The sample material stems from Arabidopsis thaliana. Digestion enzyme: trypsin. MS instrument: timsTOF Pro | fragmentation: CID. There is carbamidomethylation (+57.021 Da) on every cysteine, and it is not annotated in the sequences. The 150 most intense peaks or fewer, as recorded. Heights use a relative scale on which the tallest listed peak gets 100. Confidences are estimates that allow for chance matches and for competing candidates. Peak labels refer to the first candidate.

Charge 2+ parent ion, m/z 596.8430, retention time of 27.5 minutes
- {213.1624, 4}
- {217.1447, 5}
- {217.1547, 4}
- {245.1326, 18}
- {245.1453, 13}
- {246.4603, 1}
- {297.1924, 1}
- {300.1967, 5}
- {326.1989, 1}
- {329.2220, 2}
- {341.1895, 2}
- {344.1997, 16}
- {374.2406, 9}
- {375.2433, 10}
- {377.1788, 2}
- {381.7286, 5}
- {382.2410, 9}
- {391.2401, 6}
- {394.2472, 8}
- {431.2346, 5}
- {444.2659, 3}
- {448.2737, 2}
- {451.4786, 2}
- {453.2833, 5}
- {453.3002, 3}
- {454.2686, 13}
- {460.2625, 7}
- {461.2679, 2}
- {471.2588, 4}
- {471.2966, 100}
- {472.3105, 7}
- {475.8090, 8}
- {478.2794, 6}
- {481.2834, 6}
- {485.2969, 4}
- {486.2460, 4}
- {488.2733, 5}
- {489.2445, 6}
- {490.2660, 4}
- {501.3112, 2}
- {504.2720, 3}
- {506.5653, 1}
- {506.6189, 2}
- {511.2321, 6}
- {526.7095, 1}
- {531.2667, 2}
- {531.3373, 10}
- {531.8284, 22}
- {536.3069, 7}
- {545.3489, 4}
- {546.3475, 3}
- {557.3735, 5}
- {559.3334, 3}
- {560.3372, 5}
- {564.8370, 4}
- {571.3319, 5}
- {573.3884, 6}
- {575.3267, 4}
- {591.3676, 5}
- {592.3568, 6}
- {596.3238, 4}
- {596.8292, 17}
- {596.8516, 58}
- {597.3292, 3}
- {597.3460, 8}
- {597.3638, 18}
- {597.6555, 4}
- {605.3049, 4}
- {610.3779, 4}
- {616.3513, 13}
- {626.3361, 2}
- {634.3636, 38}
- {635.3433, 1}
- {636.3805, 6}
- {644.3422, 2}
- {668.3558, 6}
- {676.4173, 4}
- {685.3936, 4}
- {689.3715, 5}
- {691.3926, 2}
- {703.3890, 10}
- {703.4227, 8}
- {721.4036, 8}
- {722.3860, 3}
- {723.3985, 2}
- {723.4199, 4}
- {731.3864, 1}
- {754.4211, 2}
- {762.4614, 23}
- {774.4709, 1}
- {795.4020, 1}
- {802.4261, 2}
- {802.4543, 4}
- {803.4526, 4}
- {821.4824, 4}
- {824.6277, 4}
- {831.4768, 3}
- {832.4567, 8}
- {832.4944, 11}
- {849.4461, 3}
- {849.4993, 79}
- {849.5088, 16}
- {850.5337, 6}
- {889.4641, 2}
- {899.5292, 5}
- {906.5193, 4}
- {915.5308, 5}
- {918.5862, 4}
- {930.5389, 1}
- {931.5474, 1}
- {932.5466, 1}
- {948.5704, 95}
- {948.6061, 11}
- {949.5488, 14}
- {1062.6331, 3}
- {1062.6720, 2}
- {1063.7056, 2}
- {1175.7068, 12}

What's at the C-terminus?
That is lysine (K).

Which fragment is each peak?
374.2406 [y3 +NLK], 471.2966 [y4 +P], 634.3636 [y5 +Y], 762.4614 [y6 +K], 381.7286 [y6^2], 849.4993 [y7 +S], 948.5704 [y8 +V], 245.1326 [b2 +MI], 344.1997 [b3 +V], 431.2346 [b4 +S], 559.3334 [b5 +K], 722.3860 [b6 +Y], 453.2833 [y4-H2O], 454.2686 [y4-NH3], 831.4768 [y7-H2O], 832.4567 [y7-NH3], 930.5389 [y8-H2O], 802.4261 [b7-NH3], 531.3373 [a5], 931.5474 [y8-H2O 13C], 932.5466 [y8-H2O 13C2]

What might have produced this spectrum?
{"MIVSKYPNLK": "firm"}

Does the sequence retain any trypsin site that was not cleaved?
1 (after K5).

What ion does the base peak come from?
The peak at m/z 471.2966 is y4: the last 4 residues (PNLK), charge 1+.

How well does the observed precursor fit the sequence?
m/z calculated: 596.8416. Resulting error: +2.4 ppm.